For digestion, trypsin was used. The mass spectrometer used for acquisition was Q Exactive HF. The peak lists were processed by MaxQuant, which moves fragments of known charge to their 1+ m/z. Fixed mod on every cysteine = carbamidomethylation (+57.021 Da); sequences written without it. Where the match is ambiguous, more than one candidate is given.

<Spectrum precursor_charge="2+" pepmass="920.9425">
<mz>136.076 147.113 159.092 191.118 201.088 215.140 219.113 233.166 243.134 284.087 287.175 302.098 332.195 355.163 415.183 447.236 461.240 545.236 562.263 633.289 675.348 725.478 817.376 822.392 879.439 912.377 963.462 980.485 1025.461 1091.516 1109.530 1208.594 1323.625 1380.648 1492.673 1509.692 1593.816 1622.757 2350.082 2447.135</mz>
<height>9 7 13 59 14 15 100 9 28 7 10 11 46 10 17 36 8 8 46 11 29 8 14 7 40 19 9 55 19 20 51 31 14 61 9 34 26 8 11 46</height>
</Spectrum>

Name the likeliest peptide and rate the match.
1) AFIEGDVETGFIDNWK [high, 99%]

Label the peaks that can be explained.
- y(1), 147.113
- imm(W), 159.092
- a(2), 191.118
- internal-IE-CO, 215.140
- b(2), 219.113
- internal-IE, 243.134
- internal-EGD-H2O, 284.087
- internal-EGD, 302.098
- b(3), 332.195
- internal-IEGD, 415.183
- y(3), 447.236
- b(4), 461.240
- y(4)-NH3, 545.236
- y(4), 562.263
- b(6), 633.289
- y(5), 675.348
- y(7), 879.439
- y(8)-NH3, 963.462
- y(8), 980.485
- y(9)-H2O, 1091.516
- y(9), 1109.530
- y(10), 1208.594
- y(11), 1323.625
- y(12), 1380.648
- y(13)-NH3, 1492.673
- y(13), 1509.692